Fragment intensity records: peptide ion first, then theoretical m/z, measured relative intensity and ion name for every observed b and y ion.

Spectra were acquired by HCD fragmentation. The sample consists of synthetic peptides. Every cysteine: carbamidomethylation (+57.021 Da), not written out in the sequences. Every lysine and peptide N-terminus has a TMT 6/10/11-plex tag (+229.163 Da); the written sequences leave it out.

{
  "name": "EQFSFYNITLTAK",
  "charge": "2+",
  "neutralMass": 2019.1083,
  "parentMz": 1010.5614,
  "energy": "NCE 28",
  "mz_values": [359.21, 376.28, 447.31, 487.27, 548.36, 634.34, 661.44, 721.37, 762.49, 868.44, 875.58, 989.62, 1031.50, 1145.55, 1152.68, 1258.63, 1299.75, 1359.68, 1386.78, 1472.76, 1533.85],
  "intensity_values": [0.330, 1.000, 0.460, 0.320, 0.510, 0.310, 0.230, 0.300, 0.560, 0.300, 0.230, 0.270, 0.300, 0.180, 0.290, 0.360, 0.160, 0.170, 0.230, 0.170, 0.120],
  "annotation": ["b1", "y1", "y2", "b2", "y3", "b3", "y4", "b4", "y5", "b5", "y6", "y7", "b6", "b7", "y8", "b8", "y9", "b9", "y10", "b10", "y11"]
}

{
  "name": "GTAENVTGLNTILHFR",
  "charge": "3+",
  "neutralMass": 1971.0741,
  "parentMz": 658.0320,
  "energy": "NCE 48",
  "mz_values": [175.12, 230.13, 287.19, 322.19, 388.24, 459.28, 572.33, 588.32, 702.36, 786.46, 801.43, 900.51, 902.48, 959.50, 1013.59, 1070.61, 1171.66],
  "intensity_values": [0.250, 0.040, 0.090, 0.160, 0.260, 0.530, 0.160, 0.840, 1.000, 0.070, 0.090, 0.110, 0.040, 0.060, 0.020, 0.050, 0.030],
  "annotation": ["y1", "y3(2+)", "b1", "y2", "b2", "b3", "y4", "b4", "b5", "y6", "b6", "y7", "b7", "b8", "y8", "y9", "y10"]
}

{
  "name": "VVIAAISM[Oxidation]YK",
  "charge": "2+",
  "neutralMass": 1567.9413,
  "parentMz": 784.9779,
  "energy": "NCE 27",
  "mz_values": [329.24, 376.28, 428.31, 539.34, 541.39, 612.43, 620.86, 683.47, 686.37, 773.41, 796.55, 883.58, 886.49, 957.53, 1028.56, 1030.62, 1141.65, 1193.68, 1240.72],
  "intensity_values": [1.000, 0.380, 0.930, 0.290, 0.830, 0.630, 0.030, 0.690, 0.180, 0.740, 0.800, 0.200, 0.340, 0.400, 0.560, 0.090, 0.380, 0.110, 0.490],
  "annotation": ["b1", "y1", "b2", "y2", "b3", "b4", "y9(2+)", "b5", "y3", "y4", "b6", "b7", "y5", "y6", "y7", "b8", "y8", "b9", "y9"]
}

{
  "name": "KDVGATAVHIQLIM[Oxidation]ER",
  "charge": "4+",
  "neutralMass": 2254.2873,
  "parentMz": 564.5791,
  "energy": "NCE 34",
  "mz_values": [175.12, 304.16, 351.73, 401.27, 446.60, 451.20, 459.76, 465.29, 484.30, 515.82, 526.98, 528.29, 551.34, 564.68, 600.87, 602.37, 651.38, 669.40, 677.37, 694.40, 725.94, 777.43, 805.42, 918.51, 1055.57, 1200.74],
  "intensity_values": [0.060, 0.010, 0.120, 0.020, 0.390, 0.030, 0.020, 0.040, 0.090, 0.130, 0.250, 0.070, 0.750, 0.210, 1.000, 0.040, 0.010, 0.130, 0.110, 0.020, 0.010, 0.010, 0.170, 0.060, 0.010, 0.020],
  "annotation": ["y1", "y2", "b2(2+)", "b3(2+)", "b9(3+)", "y3", "y7(2+)", "b5(2+)", "b10(3+)", "b6(2+)", "b11(3+)", "y8(2+)", "b7(2+)", "b12(3+)", "b8(2+)", "b13(3+)", "b14(3+)", "b9(2+)", "y5", "b15(3+)", "b10(2+)", "y14(2+)", "y6", "y7", "y8", "b8"]
}

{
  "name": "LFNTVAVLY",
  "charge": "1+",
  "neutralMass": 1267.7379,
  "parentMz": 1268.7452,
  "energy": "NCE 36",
  "mz_values": [343.25, 490.32, 604.37, 705.41, 804.48, 875.52, 974.59, 1087.67],
  "intensity_values": [0.510, 0.350, 0.660, 0.910, 0.830, 1.000, 0.230, 0.030],
  "annotation": ["b1", "b2", "b3", "b4", "b5", "b6", "b7", "b8"]
}

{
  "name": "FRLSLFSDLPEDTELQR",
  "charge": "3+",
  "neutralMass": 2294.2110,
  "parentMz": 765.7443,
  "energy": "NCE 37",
  "mz_values": [175.12, 267.17, 303.18, 367.23, 377.24, 416.26, 423.77, 494.24, 497.31, 533.34, 540.82, 545.30, 598.34, 646.35, 654.88, 733.46, 761.38, 767.93, 825.44, 846.54, 875.96, 890.42, 940.49, 987.47, 993.61, 1080.64, 1100.56, 1195.67, 1215.59, 1302.62, 1308.75, 1449.69],
  "intensity_values": [0.180, 0.050, 0.040, 0.050, 0.020, 0.130, 0.040, 0.060, 0.070, 0.020, 0.060, 0.040, 1.000, 0.330, 0.090, 0.020, 0.190, 0.020, 0.060, 0.030, 0.010, 0.190, 0.020, 0.450, 0.020, 0.020, 0.130, 0.350, 0.020, 0.030, 0.030, 0.010],
  "annotation": ["y1", "b2(2+)", "y2", "b4(2+)", "b1", "y3", "b5(2+)", "y8(2+)", "b6(2+)", "b2", "b7(2+)", "y4", "b8(2+)", "y5", "b9(2+)", "b4", "y6", "b11(2+)", "b12(2+)", "b5", "b13(2+)", "y7", "b14(2+)", "y8", "b6", "b7", "y9", "b8", "y10", "y11", "b9", "y12"]
}

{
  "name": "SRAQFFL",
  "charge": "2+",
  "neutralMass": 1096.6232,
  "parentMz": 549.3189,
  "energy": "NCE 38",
  "mz_values": [132.10, 279.17, 317.20, 336.70, 410.24, 426.24, 473.30, 483.77, 544.34, 554.30, 672.40, 781.44, 819.47, 966.54],
  "intensity_values": [0.289, 0.692, 0.058, 0.577, 0.865, 0.038, 0.096, 1.000, 0.500, 0.019, 0.192, 0.077, 0.250, 0.077],
  "annotation": ["y1", "y2", "b1", "b4(2+)", "b5(2+)", "y3", "b2", "b6(2+)", "b3", "y4", "b4", "y6", "b5", "b6"]
}

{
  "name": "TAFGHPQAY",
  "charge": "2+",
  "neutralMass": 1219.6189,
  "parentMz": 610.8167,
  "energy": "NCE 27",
  "mz_values": [182.08, 331.22, 372.21, 381.18, 402.26, 420.73, 478.23, 484.76, 520.28, 549.32, 606.34, 743.40],
  "intensity_values": [0.020, 0.010, 0.160, 0.020, 0.020, 0.040, 0.560, 0.660, 0.610, 0.040, 0.180, 1.000],
  "annotation": ["y1", "b1", "b5(2+)", "y3", "b2", "b6(2+)", "y4", "b7(2+)", "b8(2+)", "b3", "b4", "b5"]
}

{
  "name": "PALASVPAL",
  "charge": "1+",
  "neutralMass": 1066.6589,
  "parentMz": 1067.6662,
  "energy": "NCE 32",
  "mz_values": [300.19, 398.26, 511.34, 582.38, 669.41, 768.48, 865.53, 936.57],
  "intensity_values": [0.040, 0.200, 0.310, 0.390, 1.000, 0.500, 0.010, 0.030],
  "annotation": ["y3", "b2", "b3", "b4", "b5", "b6", "b7", "b8"]
}

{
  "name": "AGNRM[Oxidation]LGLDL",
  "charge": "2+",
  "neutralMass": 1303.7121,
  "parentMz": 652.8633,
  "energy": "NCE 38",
  "mz_values": [132.10, 247.13, 358.23, 360.21, 388.21, 472.27, 473.26, 529.80, 530.32, 587.32, 628.37],
  "intensity_values": [0.214, 0.929, 0.143, 0.071, 0.214, 0.286, 0.214, 0.286, 0.143, 1.000, 0.214],
  "annotation": ["y1", "y2", "b2", "y3", "b5(2+)", "b3", "b7(2+)", "b8(2+)", "y5", "b9(2+)", "b4"]
}

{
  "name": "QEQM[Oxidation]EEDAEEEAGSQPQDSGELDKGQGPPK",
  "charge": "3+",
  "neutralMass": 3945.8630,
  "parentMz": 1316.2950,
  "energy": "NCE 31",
  "mz_values": [358.23, 376.28, 487.27, 570.38, 585.37, 627.40, 642.89, 699.43, 792.46, 812.48, 835.98, 893.49, 1006.05, 1020.45, 1070.08, 1113.59, 1135.48, 1142.10, 1177.62, 1242.14, 1306.66, 1335.56, 1406.70, 1464.22, 1464.60, 1660.74, 1936.79],
  "intensity_values": [0.080, 0.050, 0.050, 0.240, 0.800, 0.240, 0.120, 0.130, 0.060, 0.090, 1.000, 0.130, 0.930, 0.080, 0.090, 0.100, 0.270, 0.230, 0.230, 0.080, 0.120, 0.070, 0.220, 0.070, 0.080, 0.060, 0.060],
  "annotation": ["b1", "y1", "b2", "y3", "y7(2+)", "y4", "y8(2+)", "y9(2+)", "y11(2+)", "y6", "y12(2+)", "y13(2+)", "y15(2+)", "b6", "y16(2+)", "y17(2+)", "b7", "y18(2+)", "y19(2+)", "y20(2+)", "y21(2+)", "b9", "y23(2+)", "y24(2+)", "b10", "b26(2+)", "b15"]
}